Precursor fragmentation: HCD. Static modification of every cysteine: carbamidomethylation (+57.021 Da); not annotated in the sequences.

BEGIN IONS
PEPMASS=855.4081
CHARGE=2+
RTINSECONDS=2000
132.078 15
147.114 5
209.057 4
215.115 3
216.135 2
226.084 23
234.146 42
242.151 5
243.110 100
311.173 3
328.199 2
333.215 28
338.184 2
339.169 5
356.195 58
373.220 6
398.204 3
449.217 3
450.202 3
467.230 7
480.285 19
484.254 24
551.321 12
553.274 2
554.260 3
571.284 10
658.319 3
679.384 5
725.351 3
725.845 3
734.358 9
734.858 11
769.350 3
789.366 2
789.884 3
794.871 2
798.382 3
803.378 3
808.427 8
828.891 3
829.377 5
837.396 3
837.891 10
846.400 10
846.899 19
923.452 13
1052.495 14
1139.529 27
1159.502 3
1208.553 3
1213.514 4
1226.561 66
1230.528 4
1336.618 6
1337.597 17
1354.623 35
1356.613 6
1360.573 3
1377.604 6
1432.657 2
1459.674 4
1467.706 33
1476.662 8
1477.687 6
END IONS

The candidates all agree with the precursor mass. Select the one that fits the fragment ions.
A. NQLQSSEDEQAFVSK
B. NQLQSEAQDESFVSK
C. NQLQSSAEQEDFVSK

A = NQLQSSEDEQAFVSK.

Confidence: 0.99
What each peak is: 147.114 (y1), 215.115 (a2), 216.135 (y2-18), 226.084 (b2-17), 234.146 (y2), 242.151 (int QL), 243.110 (b2), 328.199 (a3), 333.215 (y3), 338.184 (b3-18), 339.169 (b3-17), 356.195 (b3), 467.230 (b4-17), 480.285 (y4), 484.254 (b4), 551.321 (y5), 553.274 (b5-18), 554.260 (b5-17), 571.284 (b5), 658.319 (b6), 679.384 (y6), 725.351 (y13-18^2+), 725.845 (y13-17^2+), 734.358 (y13^2+), 734.858 (y13^2+ M+1), 769.350 (b7-18), 798.382 (y14^2+), 808.427 (y7), 846.400 (precursor-18^2+), 846.899 (precursor-17^2+), 923.452 (y8), 1052.495 (y9), 1139.529 (y10), 1159.502 (b10), 1208.553 (y11-18), 1213.514 (b11-17), 1226.561 (y11), 1230.528 (b11), 1336.618 (y12-18), 1337.597 (y12-17), 1354.623 (y12), 1360.573 (b12-17), 1377.604 (b12), 1467.706 (y13), 1476.662 (b13)